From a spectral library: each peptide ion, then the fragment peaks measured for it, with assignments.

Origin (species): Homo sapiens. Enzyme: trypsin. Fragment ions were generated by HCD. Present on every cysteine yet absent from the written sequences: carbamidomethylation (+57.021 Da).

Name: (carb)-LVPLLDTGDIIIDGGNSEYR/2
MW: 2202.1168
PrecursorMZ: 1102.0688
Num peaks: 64
183.149 314 int. PL-CO
211.144 474 int. PL
256.165 245 b2
263.138 277
324.227 378 int. PLL
338.181 287 y2
353.217 178 b3
391.159 64
439.254 666 int. PLLD
466.301 186 b4
504.244 69
522.290 82
540.303 223 int. PLLDT
554.249 87 y4
579.388 96 b5
615.296 126
676.349 79
694.335 96
697.405 66
712.348 652
725.314 82 y6
725.413 82
782.339 769 y7
797.434 89
807.416 96
811.416 119
825.432 358
897.365 818 y8
924.506 106
938.515 259
965.479 283 y18-H2O(2+)
974.484 999 y18(2+)
1010.449 983 y9
1024.019 214 y19(2+)
1024.507 249
1028.529 68
1034.689 317
1035.695 606
1036.642 123
1037.641 293
1050.519 65
1051.592 141
1061.610 187
1062.640 181
1063.598 352
1064.621 84
1070.641 88
1075.637 67
1082.562 118
1088.574 74
1123.533 956 y10
1166.630 152
1236.619 307 y11
1351.651 180 y12
1408.662 398 y13
1509.714 393 y14
1517.777 72
1518.812 231
1607.724 88 y15-NH3
1624.746 587 y15
1737.817 220 y16
1850.892 68 y17
1947.978 398
1949.943 181
Est. probability: 99%

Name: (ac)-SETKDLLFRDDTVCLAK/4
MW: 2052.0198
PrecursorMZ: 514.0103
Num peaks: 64
102.054 328 a1
110.070 102
120.079 140 imm. F
129.102 758 y1-H2O
130.085 150 y1-NH3
133.043 296 imm. C(cam)
136.075 148
147.112 491 y1
185.091 144
200.138 106 y2-H2O
213.087 533
218.150 589 y2
228.134 225
230.148 190 int. TK
231.097 296 a2
241.082 392 b2-H2O
246.127 241 int. CL-CO
274.121 144 int. CL
331.233 324 y3
335.674 88
344.677 62
345.160 128 int. CLA
380.190 90
474.235 108 y4-NH3
491.263 999 y4
534.227 85 int. FRDD
565.308 102 y14(3+)
567.239 73
585.250 354 b5-H2O
590.337 107 y5
593.316 81
598.982 195 y15(3+)
603.258 109 b5
603.808 69
604.297 113 y10-NH3(2+)
607.284 95
612.802 929 y10(2+)
615.312 83 b10-H2O(2+)
635.996 167
663.820 104
669.346 414 y11(2+)
672.824 404 b11-H2O(2+)
682.333 84
685.323 142
698.336 212 b6-H2O
701.349 105
709.356 98
709.859 161
714.339 229
714.855 90
723.347 421 b12-H2O(2+)
725.875 82
732.351 200 b12(2+)
760.396 78
783.399 497 y13(2+)
799.412 87
847.439 88 y14(2+)
894.382 84
979.456 97
1505.850 66
1582.802 74
1797.484 76
1959.387 88
1979.845 87
Est. probability: 99%

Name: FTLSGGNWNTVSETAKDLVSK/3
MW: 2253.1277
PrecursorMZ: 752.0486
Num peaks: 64
110.071 82
120.081 867 imm. F
129.102 185 y1-H2O
136.076 179
147.113 112 y1
157.134 76
159.092 208 imm. W
173.129 92 int. LS-CO
175.118 98
176.107 411
185.165 78
186.091 65
187.144 256
201.124 170 int. LS
203.119 89
215.138 198 y4-NH3(2+)
216.136 85 y2-H2O
221.129 999 a2
229.096 80 int. GGN
231.113 577 b2-H2O
234.144 422 y2
249.124 812 b2
316.125 104 int. SGGN
333.213 102 y3
344.198 371 b3-H2O
387.182 86
389.178 65
446.300 137 y4
474.210 85
539.298 91 y10(2+)
561.328 86 y5
626.307 78
718.700 103
736.347 103
760.468 132 y7
772.341 76
780.887 130 y14-NH3(2+)
789.426 142 y14(2+)
793.610 73
818.391 82
846.445 165 y15(2+)
861.517 165 y8
871.551 85
894.454 116 y17-H2O(2+)
894.955 153 y17-NH3(2+)
903.458 438 y17(2+)
924.459 111
938.456 247 y18-NH3(2+)
938.974 171
946.970 872 y18(2+)
990.568 98
994.516 114 y19-H2O(2+)
1003.509 373 y19(2+)
1007.515 86
1054.047 185 y20(2+)
1077.578 697 y10
1176.645 260 y11
1177.676 99
1277.688 229 y12
1278.716 196
1391.764 192 y13
1392.751 127
1801.139 93
1844.757 80
Est. probability: 99%